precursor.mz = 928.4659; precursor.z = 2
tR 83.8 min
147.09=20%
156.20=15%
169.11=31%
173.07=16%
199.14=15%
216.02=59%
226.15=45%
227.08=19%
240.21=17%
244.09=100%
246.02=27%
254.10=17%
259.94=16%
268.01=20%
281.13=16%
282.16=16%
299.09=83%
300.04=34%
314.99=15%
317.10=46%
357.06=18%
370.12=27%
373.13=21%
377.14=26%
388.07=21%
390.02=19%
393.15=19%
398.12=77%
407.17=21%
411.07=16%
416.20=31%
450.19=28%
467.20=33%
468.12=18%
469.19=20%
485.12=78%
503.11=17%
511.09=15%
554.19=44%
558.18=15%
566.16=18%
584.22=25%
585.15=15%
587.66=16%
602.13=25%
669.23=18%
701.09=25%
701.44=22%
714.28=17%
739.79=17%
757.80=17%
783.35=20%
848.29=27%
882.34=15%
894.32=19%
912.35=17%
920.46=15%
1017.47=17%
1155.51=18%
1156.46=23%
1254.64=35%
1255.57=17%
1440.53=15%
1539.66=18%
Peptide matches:
1. (+57.02)-TGTVSVVC(+57.02)LVNDFYPK (prob. 0.75)
2. another sequence or form (prob. 0.25)
Precursor neutral mass: 1854.917 Da
Peak identities: 147.09 [y1], 244.09 [y2], 407.17 [y3], 554.19 [y4], 669.23 [y5], 783.35 [y6], 882.34 [y7], 1155.51 [y9], 1254.64 [y10], 1440.53 [y12], 1539.66 [y13], 216.02 [b2], 317.10 [b3], 416.20 [b4], 503.11 [b5], 602.13 [b6], 701.44 [b7], 226.15 [y2-H2O], 299.09 [b3-H2O], 398.12 [b4-H2O], 485.12 [b5-H2O], 584.22 [b6-H2O], 388.07 [a4], 1255.57 [y10 isotope]

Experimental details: Peptides were produced with trypsin as the protease. Fragmentation type: HCD. MS2 resolution: low (0.5 m/z tolerance).